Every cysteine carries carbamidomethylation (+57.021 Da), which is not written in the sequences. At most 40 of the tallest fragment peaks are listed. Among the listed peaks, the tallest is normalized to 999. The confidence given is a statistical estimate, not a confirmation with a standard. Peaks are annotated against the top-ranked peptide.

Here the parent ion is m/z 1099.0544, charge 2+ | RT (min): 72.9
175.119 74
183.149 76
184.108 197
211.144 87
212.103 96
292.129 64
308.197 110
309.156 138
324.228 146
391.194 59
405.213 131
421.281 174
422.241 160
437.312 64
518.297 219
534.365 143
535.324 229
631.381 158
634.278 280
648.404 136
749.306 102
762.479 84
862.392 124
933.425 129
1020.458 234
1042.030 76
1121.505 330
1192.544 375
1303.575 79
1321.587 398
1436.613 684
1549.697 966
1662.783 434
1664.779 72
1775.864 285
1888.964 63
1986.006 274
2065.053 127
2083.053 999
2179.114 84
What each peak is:
* 175.119 = y1
* 183.149 = internal PI-CO
* 184.108 = a2
* 211.144 = internal PI
* 212.103 = b2
* 292.129 = b3-NH3
* 308.197 = internal PPI
* 309.156 = b3
* 324.228 = internal PIL
* 391.194 = y3
* 405.213 = b4-NH3
* 421.281 = internal PPIL
* 422.241 = b4
* 437.312 = internal PILI
* 518.297 = b5-NH3
* 534.365 = internal PPILI
* 535.324 = b5
* 631.381 = b6-NH3
* 634.278 = y5
* 648.404 = b6
* 749.306 = y6
* 862.392 = y7
* 933.425 = y8
* 1020.458 = y9
* 1042.030 = y19 2+
* 1121.505 = y10
* 1192.544 = y11
* 1303.575 = y12-H2O
* 1321.587 = y12
* 1436.613 = y13
* 1549.697 = y14
* 1662.783 = y15
* 1775.864 = y16
* 1888.964 = y17
* 1986.006 = y18
* 2065.053 = y19-H2O
* 2083.053 = y19
ID: NPPILILDEATSALDNESER
ID confidence: 99%
Molecular formula: C93H153N25O36; Calculated mass: 2196.0910 Da; Matched intensity: 97%; Measured neutral mass: 2196.094 Da; Residues whose order the peaks leave open: N16-E17, S18-E19

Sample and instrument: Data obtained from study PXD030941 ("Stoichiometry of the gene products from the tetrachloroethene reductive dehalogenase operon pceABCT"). Proteins were digested with trypsin. Measured on Orbitrap Exploris 480.